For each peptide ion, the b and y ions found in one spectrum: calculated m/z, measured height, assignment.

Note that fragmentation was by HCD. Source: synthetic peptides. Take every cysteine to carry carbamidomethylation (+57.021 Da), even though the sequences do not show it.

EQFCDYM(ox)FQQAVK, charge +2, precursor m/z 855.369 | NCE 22
```text
147.113 , 542 <y_1>
246.181 , 248 <y_2>
258.108 , 445 <b_2>
317.218 , 315 <y_3>
405.177 , 135 <b_3>
445.277 , 362 <y_4>
515.755 , 33 <y_8++>
565.208 , 48 <b_4>
573.336 , 232 <y_5>
653.284 , 392 <y_10++>
680.234 , 50 <b_5>
720.404 , 460 <y_6>
726.818 , 999 <y_11++>
790.847 , 110 <y_12++>
843.298 , 82 <b_6>
867.439 , 471 <y_7>
990.333 , 60 <b_7>
1030.503 , 453 <y_8>
1137.402 , 69 <b_8>
1145.530 , 755 <y_9>
1305.560 , 689 <y_10>
1393.519 , 61 <b_10>
1452.629 , 624 <y_11>
1464.556 , 54 <b_11>
1563.624 , 120 <b_12>
```

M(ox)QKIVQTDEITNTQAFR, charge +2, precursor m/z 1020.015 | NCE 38
```text
175.119 , 580 <y_1>
276.101 , 483 <b_2>
322.187 , 147 <y_2>
404.196 , 265 <b_3>
517.280 , 425 <b_4>
622.331 , 242 <y_5>
736.374 , 193 <y_6>
837.421 , 379 <y_7>
950.505 , 471 <y_8>
1079.548 , 960 <y_9>
1194.575 , 360 <y_10>
1295.623 , 665 <y_11>
1423.681 , 647 <y_12>
1522.750 , 999 <y_13>
1635.834 , 294 <y_14>
```

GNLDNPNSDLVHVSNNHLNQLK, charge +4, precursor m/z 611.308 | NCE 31
```text
147.113 , 91 <y_1>
172.072 , 302 <b_2>
285.156 , 73 <b_3>
435.234 , 42 <y_11+++>
502.298 , 33 <y_4>
534.283 , 45 <y_9++>
573.304 , 65 <y_15+++>
583.817 , 66 <y_10++>
615.382 , 39 <y_5>
643.669 , 999 <y_17+++>
652.347 , 221 <y_11++>
681.684 , 67 <y_18+++>
701.881 , 96 <y_12++>
758.423 , 90 <y_13++>
815.937 , 95 <y_14++>
859.453 , 198 <y_15++>
916.474 , 185 <y_16++>
965.000 , 182 <y_17++>
1067.559 , 78 <y_9>
1166.628 , 45 <y_10>
```

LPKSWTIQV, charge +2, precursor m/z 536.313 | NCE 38
```text
118.086 , 364 <y_1>
211.144 , 171 <b_2>
246.145 , 317 <y_2>
339.239 , 226 <b_3>
357.203 , 72 <b_6++>
426.271 , 123 <b_4>
612.350 , 84 <b_5>
713.398 , 999 <b_6>
826.482 , 326 <b_7>
861.483 , 32 <y_7>
954.541 , 32 <b_8>
958.536 , 72 <y_8>
```

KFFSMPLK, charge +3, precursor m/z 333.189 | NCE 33
```text
147.113 , 754 <y_1>
179.128 , 351 <y_3++>
260.197 , 655 <y_2>
276.171 , 77 <b_2>
357.250 , 999 <y_3>
423.239 , 122 <b_3>
488.290 , 29 <y_4>
510.271 , 360 <b_4>
641.312 , 9 <b_5>
```